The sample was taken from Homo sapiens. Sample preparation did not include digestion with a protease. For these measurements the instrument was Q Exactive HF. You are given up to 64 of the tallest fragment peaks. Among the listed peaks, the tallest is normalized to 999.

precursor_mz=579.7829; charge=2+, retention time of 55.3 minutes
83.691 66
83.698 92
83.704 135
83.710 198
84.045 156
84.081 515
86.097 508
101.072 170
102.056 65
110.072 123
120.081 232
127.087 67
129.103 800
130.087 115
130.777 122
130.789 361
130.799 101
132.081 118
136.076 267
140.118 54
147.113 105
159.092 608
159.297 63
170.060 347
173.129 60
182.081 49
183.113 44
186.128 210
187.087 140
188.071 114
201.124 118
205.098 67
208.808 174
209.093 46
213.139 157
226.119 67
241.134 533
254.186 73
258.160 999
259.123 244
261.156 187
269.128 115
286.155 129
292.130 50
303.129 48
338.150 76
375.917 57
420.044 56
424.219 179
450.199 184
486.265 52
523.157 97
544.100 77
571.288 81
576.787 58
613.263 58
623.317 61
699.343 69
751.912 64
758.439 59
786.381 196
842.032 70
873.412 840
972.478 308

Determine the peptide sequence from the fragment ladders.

Precursor m/z 579.7829 at 2+ works out to 1157.551 Da neutral mass.

With water plus a proton (19.018) as the starting point, the y ladder from the C-terminus reads:
y1 147.113: +128.095 = K
y2 261.156: +114.043 = N
y3 424.219: +163.063 = Y
y4 571.288: +147.069 = F
y5 699.343: +128.055 = Q
y6 786.381: +87.038 = S
y7 873.412: +87.031 = S
y8 972.478: +99.066 = V
Going from the last y ion to the whole peptide (MH+): 186.08 = W

Peptide matched to the spectrum: WVSSQFYNK, computed mass 1157.551 Da.

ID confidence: confident, 99%
Labelled peaks:
- 84.045: Q-NH3 immonium
- 84.081: K-NH3 immonium
- 101.072: Q immonium
- 120.081: F immonium
- 129.103: y1-H2O
- 130.087: y1-NH3
- 136.076: Y immonium
- 147.113: y1
- 159.092: W immonium
- 258.160: a2
- 261.156: y2
- 286.155: b2
- 303.129: internal SSQ
- 424.219: y3
- 450.199: internal SSQF
- 571.288: y4
- 699.343: y5
- 786.381: y6
- 873.412: y7
- 972.478: y8